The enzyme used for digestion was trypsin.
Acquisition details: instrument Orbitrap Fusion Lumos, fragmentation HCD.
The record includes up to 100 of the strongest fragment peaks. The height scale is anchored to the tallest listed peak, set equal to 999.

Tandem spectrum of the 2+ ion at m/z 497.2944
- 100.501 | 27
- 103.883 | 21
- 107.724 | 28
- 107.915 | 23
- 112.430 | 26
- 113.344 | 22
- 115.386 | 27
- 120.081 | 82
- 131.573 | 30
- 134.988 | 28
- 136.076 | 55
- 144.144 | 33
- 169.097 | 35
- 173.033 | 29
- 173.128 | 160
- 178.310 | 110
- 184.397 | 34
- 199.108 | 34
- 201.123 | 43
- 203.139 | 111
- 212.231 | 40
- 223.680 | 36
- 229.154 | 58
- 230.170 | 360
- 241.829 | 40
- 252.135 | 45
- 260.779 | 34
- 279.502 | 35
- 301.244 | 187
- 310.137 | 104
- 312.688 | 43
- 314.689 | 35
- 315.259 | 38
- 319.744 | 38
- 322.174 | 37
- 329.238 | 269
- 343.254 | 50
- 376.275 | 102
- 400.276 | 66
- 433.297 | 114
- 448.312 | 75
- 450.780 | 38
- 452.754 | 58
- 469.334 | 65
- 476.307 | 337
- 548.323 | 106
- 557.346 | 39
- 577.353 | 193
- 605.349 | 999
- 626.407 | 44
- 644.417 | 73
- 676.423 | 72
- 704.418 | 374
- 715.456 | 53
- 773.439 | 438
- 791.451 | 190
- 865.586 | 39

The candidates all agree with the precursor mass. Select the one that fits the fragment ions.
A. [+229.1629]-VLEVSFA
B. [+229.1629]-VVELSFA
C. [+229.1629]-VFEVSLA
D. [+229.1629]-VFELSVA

C, peptide [+229.1629]-VFEVSLA. Matches (b and y ions) = 1 for A, 2 for B, 6 for C and 3 for D.

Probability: 0.90
Assigned peaks: b3+ = 605.349, b5-H2O+ = 773.439, b4+ = 704.418, whole tag = 230.170, b2+ = 476.307, b1+ = 329.238, a3+ = 577.353, b5+ = 791.451, a1+ = 301.244, int SL-CO = 173.128, y2+ = 203.139, imm F = 120.081, a2+ = 448.312, a4+ = 676.423, int SL = 201.123